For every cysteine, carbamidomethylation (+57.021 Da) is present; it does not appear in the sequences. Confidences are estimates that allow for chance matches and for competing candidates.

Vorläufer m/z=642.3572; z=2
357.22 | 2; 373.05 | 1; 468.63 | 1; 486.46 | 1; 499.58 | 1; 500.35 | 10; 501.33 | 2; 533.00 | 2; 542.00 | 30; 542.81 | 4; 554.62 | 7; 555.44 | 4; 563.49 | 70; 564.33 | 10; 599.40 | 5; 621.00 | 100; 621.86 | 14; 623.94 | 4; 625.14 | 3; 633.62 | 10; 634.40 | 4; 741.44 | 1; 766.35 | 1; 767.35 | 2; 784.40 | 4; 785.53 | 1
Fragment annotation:
y4: 500.35
y5: 599.40
y11^2: 563.49
b9: 784.40
p-18^2: 633.62
y4+i: 501.33
b9+i: 785.53
Leading candidate: SAPGGGSK[Carbamyl]VPQKK
ID confidence: speculative, 20%
Other possibilities: [Carbamyl]-SAPGGGSKVPQKK - speculative, 15%
The site of the modification is ambiguous.
Measured neutral mass: 1282.700 Da

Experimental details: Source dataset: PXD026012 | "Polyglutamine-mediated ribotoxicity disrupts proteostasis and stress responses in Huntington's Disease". The study covers Homo sapiens and Mus musculus. The study asks how polyglutamine-expanded huntingtin disrupts translation, leading to ribosome pausing, collisions and eIF5A depletion in Huntington's disease models. Proteomics was done on isolated polysomes, including RNase-digested polysomes, and on detergent-resistant aggregate fractions from HD mouse brain and cultured cells. Sample details: method: CID, ion trap MS/MS peak list (MaxQuant). Cleavage enzyme: trypsin. Expect fragment mass errors of up to 0.5 m/z.